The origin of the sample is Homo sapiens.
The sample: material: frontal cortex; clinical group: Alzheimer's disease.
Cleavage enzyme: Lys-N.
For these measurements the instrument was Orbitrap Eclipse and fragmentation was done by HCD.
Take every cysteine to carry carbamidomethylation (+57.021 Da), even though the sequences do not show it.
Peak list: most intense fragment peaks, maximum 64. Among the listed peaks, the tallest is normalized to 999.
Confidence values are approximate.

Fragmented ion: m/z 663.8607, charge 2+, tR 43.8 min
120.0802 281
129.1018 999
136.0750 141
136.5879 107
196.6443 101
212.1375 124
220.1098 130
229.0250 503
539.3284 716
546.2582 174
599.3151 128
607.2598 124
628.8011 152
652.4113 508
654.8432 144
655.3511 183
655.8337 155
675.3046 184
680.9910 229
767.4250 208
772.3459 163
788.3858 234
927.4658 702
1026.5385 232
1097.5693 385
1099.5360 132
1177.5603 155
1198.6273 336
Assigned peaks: 539.3284 -> y5; 652.4113 -> y6; 767.4250 -> y7; 927.4658 -> y8; 1026.5385 -> y9; 1097.5693 -> y10; 1198.6273 -> y11; 675.3046 -> b6; 788.3858 -> b7; 212.1375 -> b2-H2O; 654.8432 -> precursor-H2O²⁺; 655.3511 -> precursor-NH3²⁺
Putative peptide: KTAVCDIPPRGL
Confidence: 99%
Modified residues: only the fixed ones
Monoisotopic mass: 1325.7126 Da
Bond coverage: 7 of 11